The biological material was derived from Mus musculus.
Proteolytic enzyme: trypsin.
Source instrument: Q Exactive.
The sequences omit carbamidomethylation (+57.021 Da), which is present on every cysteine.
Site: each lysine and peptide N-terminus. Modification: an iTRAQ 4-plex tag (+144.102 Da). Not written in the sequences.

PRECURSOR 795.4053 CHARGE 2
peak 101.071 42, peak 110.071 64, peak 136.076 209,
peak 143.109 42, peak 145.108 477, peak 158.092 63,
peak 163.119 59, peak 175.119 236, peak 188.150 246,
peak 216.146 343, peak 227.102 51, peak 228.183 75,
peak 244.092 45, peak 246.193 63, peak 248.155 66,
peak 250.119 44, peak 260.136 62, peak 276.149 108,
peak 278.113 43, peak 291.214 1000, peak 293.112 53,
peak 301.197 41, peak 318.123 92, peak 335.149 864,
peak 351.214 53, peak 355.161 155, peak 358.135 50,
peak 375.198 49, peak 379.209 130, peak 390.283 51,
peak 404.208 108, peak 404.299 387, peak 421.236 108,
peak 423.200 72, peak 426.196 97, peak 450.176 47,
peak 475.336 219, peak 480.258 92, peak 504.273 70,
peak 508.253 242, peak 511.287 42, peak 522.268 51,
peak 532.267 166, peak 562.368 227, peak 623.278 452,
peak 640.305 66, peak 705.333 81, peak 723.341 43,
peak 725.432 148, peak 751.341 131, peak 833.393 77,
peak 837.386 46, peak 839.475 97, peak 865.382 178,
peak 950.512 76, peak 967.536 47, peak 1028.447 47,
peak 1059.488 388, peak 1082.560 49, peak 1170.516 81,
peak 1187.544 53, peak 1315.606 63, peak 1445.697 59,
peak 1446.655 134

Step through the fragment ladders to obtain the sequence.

Precursor at m/z 795.4053 and 2+, hence neutral mass 1588.796 Da.

Take water plus a proton (19.018) as the start and read the y series from the C-terminus:
y1 291.214: +272.196 = K(+144.10)
y2 404.299: +113.085 = L/I
y3 475.336: +71.037 = A
y4 562.368: +87.032 = S
y5 725.432: +163.064 = Y
y6 839.475: +114.043 = N
y7 967.536: +128.061 = Q
y8 1082.560: +115.024 = D
From the last y ion up to MH+: 507.24 = a gap of unknown composition

b series (read from the N-terminus; start 1.007, a proton):
b1 216.146: +215.139 = A with the terminal +144.10
b2 379.209: +163.063 = Y
b3 508.253: +129.044 = E
b4 623.278: +115.025 = D
b5 751.341: +128.063 = Q
b6 865.382: +114.041 = N
b7 1028.447: +163.065 = Y

Spectrum assigned to AYEDQNYSALK (calc. 1588.798 Da). Caveat: nothing in these steps tells L from I.

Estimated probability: 99%
Annotated peaks:
101.07 → immonium Q
136.08 → immonium Y
145.11 → whole tag
188.15 → a1
216.15 → b1
244.09 → internal-DQ
250.12 → internal-NY-CO
278.11 → internal-NY
291.21 → y1
293.11 → internal-YE
351.21 → a2
358.14 → internal-DQN
379.21 → b2
404.30 → y2
475.34 → y3
480.26 → a3
508.25 → b3
562.37 → y4
623.28 → b4
723.34 → a5
725.43 → y5
751.34 → b5
837.39 → a6
839.48 → y6
865.38 → b6
950.51 → y7-NH3
967.54 → y7
1028.45 → b7
1082.56 → y8